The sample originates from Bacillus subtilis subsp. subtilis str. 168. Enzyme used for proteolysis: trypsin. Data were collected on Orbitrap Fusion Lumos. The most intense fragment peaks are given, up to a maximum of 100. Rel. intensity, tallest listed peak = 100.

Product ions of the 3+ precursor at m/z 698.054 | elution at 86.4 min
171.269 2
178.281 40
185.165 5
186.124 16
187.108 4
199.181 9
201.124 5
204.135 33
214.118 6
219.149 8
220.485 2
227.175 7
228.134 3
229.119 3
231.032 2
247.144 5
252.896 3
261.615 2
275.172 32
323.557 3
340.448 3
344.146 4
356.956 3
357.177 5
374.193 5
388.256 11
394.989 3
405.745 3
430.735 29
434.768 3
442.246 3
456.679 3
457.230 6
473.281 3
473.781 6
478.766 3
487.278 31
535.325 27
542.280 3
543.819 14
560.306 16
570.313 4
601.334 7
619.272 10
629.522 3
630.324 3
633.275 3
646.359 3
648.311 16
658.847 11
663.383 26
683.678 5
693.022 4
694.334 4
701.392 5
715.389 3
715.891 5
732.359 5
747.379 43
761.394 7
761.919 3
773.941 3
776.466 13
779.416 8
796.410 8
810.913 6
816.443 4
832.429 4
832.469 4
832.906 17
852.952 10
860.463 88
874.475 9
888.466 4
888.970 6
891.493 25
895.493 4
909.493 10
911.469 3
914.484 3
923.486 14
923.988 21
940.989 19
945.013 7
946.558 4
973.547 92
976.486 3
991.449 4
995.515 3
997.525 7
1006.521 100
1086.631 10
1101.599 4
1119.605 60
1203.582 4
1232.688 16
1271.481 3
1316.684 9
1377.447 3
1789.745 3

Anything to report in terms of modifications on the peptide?
No, none.

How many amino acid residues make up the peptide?
Its length is 18 residues.

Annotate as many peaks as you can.
186.124: y2-H2O+, 187.108: y2-NH3+, 199.181: int(LL-CO), 201.124: int(ID-CO), 204.135: y2+, 214.118: int(NV), 227.175: int(LL), 229.119: int(ID), 275.172: y3+, 344.146: int(IDD), 357.177: int(DIQ), 374.193: b6++, 388.256: y4+, 430.735: b7++, 457.230: int(LIDD), 478.766: b8-NH3++, 487.278: b8++, 535.325: y5+, 543.819: b9++, 560.306: y10++, 601.334: b10++, 646.359: y6-NH3+, 648.311: b5+, 658.847: b11++, 663.383: y6+, 715.389: b12++, 715.891: b12++ M+1, 747.379: b6+, 776.466: y7+, 779.416: b13++, 832.469: a7+, 852.952: b14++, 860.463: b7+, 874.475: y8-NH3+, 891.493: y8+, 909.493: b15++, 945.013: b16++, 973.547: b8+, 1006.521: y9+, 1086.631: b9+, 1101.599: y10-H2O+, 1119.605: y10+, 1232.688: y11+, 1316.684: b11+

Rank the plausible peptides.
YRNVDVLLIDDIQFLAGK - high

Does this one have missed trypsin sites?
1 missed: after R2.

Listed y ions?
y2, y3, y4, y5, y6, y7, y8, y9, y10 and y11.